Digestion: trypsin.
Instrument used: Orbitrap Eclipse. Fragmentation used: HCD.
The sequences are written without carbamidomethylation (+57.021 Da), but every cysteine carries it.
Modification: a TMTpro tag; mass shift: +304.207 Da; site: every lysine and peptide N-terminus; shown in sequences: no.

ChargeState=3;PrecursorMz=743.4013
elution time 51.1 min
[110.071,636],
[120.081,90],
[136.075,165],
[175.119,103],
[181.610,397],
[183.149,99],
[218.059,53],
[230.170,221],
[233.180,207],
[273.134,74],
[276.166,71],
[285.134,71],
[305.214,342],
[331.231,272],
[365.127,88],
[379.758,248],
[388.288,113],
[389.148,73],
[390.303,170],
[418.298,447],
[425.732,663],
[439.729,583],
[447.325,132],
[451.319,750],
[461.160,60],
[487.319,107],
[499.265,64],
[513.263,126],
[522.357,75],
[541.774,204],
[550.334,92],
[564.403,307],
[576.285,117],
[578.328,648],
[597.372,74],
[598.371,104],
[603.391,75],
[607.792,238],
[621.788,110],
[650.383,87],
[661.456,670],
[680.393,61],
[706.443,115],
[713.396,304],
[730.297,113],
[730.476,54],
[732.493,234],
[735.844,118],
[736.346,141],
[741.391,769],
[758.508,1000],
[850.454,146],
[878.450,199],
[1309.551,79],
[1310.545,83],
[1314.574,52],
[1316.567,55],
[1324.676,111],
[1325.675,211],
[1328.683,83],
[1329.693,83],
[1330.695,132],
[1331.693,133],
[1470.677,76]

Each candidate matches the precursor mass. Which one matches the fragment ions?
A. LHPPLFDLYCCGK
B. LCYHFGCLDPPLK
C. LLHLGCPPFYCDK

Candidate B. Count of matched b and y ions: 2 for A, 16 for B and 2 for C.

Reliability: very strong
Interpreted peaks:
m/z 110.071: immonium H
m/z 120.081: immonium F
m/z 136.075: immonium Y
m/z 218.059: internal GC
m/z 285.134: internal HF
m/z 305.214: whole tag
m/z 331.231: y3++
m/z 365.127: internal FGC
m/z 379.758: y4++
m/z 389.148: internal CLD
m/z 390.303: a1+
m/z 418.298: b1+
m/z 439.729: b4++
m/z 451.319: y1+
m/z 461.160: internal CYH
m/z 513.263: b5++
m/z 541.774: b6++
m/z 550.334: a2+
m/z 564.403: y2+
m/z 578.328: b2+
m/z 621.788: b7++
m/z 661.456: y3+
m/z 713.396: a3+
m/z 735.844: b9++
m/z 736.346: b9++ isotope
m/z 741.391: b3+
m/z 758.508: y4+
m/z 850.454: a4+
m/z 878.450: b4+
m/z 1470.677: b9+